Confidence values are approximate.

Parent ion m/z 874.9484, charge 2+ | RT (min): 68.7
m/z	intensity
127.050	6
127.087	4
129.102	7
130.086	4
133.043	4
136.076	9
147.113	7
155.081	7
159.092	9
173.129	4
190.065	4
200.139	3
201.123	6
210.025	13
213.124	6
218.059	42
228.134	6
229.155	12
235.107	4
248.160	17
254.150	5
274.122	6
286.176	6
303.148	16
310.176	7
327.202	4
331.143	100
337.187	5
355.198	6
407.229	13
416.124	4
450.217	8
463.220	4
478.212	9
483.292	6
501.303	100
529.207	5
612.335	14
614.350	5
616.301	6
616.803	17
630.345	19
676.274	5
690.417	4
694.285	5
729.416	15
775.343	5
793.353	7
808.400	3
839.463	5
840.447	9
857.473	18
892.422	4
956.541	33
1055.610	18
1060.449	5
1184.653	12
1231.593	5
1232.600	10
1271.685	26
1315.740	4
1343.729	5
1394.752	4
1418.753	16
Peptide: C[Carbamidomethyl]GLFSEVVQVEPGVTK (confidence 0.99)
Modified residues: carbamidomethylation on C1; Molecular formula: C77H125N19O25S; Monoisotopic mass: 1747.8815 Da; Precursor mass error: +0.4 ppm; Source protein: Platelet-derived growth factor (PDGF) family profile domain-containing protein (PLOB_00012854, A0ABN8R2A7); Neutral mass: 1747.882 Da; Residues the ladder does not order: C1-G2, P12-V14
Labelled peaks:
127.050	6	n/a
127.087	4	int(PG-28)
129.102	7	y1-18
130.086	4	y1-17
133.043	4	a1
136.076	9	n/a
147.113	7	y1
155.081	7	int(PG)
159.092	9	n/a
173.129	4	int(VT-28)
190.065	4	a2
200.139	3	int(VQ-28)
201.123	6	int(VT)
210.025	13	n/a
213.124	6	n/a
218.059	42	b2
228.134	6	int(VQ)
229.155	12	n/a
235.107	4	int(FS)
248.160	17	y2
254.150	5	int(PGV)
274.122	6	n/a
286.176	6	n/a
303.148	16	a3
310.176	7	n/a
327.202	4	int(VVQ)
331.143	100	b3
337.187	5	n/a
355.198	6	int(PGVT)
407.229	13	n/a
416.124	4	n/a
450.217	8	a4
463.220	4	int(FSEV)
478.212	9	b4
483.292	6	y5-18
501.303	100	y5
529.207	5	n/a
612.335	14	y6-18
614.350	5	n/a
616.301	6	n/a
616.803	17	n/a
630.345	19	y6
676.274	5	b6-18
690.417	4	n/a
694.285	5	b6
729.416	15	y7
775.343	5	b7-18
793.353	7	b7
808.400	3	n/a
839.463	5	y8-18
840.447	9	y8-17
857.473	18	y8
892.422	4	b8
956.541	33	y9
1055.610	18	y10
1060.449	5	n/a
1184.653	12	y11
1231.593	5	n/a
1232.600	10	n/a
1271.685	26	y12
1315.740	4	n/a
1343.729	5	n/a
1394.752	4	n/a
1418.753	16	y13

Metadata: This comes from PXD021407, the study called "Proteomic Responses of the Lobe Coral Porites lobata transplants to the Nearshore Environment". Sample species: Porites lobata. Experimental condition: material: coral fragment; extract: host S9 post-mitochondrial protein fraction, tryptic digest. The enzyme used for digestion was trypsin. MS/MS on Q Exactive, fragmentation by HCD.